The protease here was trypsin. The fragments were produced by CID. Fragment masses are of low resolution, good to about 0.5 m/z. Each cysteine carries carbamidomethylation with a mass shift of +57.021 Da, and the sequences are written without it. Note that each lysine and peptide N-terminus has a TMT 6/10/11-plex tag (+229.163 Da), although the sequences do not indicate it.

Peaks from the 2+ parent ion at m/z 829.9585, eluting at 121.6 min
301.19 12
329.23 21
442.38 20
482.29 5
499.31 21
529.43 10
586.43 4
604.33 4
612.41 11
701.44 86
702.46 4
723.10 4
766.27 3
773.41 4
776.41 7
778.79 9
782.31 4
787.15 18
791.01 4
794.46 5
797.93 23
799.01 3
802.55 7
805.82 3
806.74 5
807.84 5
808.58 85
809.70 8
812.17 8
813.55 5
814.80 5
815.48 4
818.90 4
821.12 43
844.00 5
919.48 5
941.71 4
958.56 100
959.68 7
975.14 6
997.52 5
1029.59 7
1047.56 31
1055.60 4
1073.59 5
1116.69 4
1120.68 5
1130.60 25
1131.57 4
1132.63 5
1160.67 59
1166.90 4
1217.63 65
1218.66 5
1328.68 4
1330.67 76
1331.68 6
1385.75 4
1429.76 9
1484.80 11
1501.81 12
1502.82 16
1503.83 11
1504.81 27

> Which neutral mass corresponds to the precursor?
1657.902 Da, calculated as (m/z − 1.00728) × 2.

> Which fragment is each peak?
499.31 y5 | 612.41 y6 | 958.56 y9 | 1073.59 y10 | 1130.60 y11 | 1217.63 y12 | 1330.67 y13 | 329.23 b1 | 442.38 b2 | 529.43 b3 | 586.43 b4 | 701.44 b5 | 919.48 b7 | 1047.56 b8 | 1160.67 b9 | 1328.68 b11 | 1385.75 b12 | 1484.80 b13 | 482.29 y5-NH3 | 1055.60 y10-H2O | 815.48 b6-NH3 | 1029.59 b8-H2O | 301.19 a1 | 1132.63 a9 | 821.12 prec-H2O^2 | 702.46 b5 13C | 959.68 y9 13C | 1131.57 y11 13C | 1218.66 y12 13C | 1331.68 y13 13C

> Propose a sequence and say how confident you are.
1. VLSGDMSQLPAGVR - very high, 99%